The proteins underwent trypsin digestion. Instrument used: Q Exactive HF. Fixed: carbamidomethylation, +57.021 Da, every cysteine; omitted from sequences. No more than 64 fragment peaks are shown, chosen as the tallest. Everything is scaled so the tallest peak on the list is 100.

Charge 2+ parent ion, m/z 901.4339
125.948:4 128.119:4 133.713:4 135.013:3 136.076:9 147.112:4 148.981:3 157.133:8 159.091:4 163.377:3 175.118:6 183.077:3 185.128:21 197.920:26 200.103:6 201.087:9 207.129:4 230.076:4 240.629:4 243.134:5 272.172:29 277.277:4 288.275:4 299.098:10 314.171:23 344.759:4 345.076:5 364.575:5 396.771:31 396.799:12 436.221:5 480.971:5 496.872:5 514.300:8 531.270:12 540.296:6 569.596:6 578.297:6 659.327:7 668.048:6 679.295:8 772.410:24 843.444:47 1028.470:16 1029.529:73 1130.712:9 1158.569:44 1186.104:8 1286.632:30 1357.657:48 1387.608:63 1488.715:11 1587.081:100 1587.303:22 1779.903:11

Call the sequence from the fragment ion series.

The precursor ion (m/z 901.4339, charge 2+) has a neutral mass of 1800.853 Da.

y series, reading in from the C-terminus, initial value water plus a proton (19.018):
y1 175.118: +156.100 = R
y2 272.172: +97.054 = P
y4 531.270: +259.098 = possibly C(+57.02) + V, or M + Q (order not shown)
y5 659.327: +128.057 = Q
y6 772.410: +113.083 = L/I
y7 843.444: +71.034 = A
y8 1029.529: +186.085 = W
y9 1158.569: +129.040 = E
y10 1286.632: +128.063 = Q
y11 1357.657: +71.025 = A
y12 1488.715: +131.058 = M
MH+ minus the last y ion: 313.15 = a gap (residues unknown)

Reading from the N-terminal end, the b series starts at a proton (1.007):
b2 185.128: +184.121 = possibly A + L/I (order not shown)
b3 314.171: +129.043 = E

Result: <gap 184.121>EMAQEWALQ<gap 259.098>PR, incomplete where a mass is shown. I and L are not distinguished.

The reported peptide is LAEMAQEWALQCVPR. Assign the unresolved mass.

184.121: LA, 184.121 by calculation
259.098: C(cam)V, 259.099 by calculation
Calculated mass 1800.865 Da; observed 1800.853 Da.

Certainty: confident, 99%
Identified fragments:
* 157.133 = a2
* 159.091 = imm(W)
* 175.118 = y1
* 183.077 = int. AE-H2O
* 185.128 = b2
* 200.103 = int. AQ
* 201.087 = int. AE
* 272.172 = y2
* 314.171 = b3
* 531.270 = y4
* 659.327 = y5
* 772.410 = y6
* 843.444 = y7
* 1029.529 = y8
* 1158.569 = y9
* 1286.632 = y10
* 1357.657 = y11
* 1488.715 = y12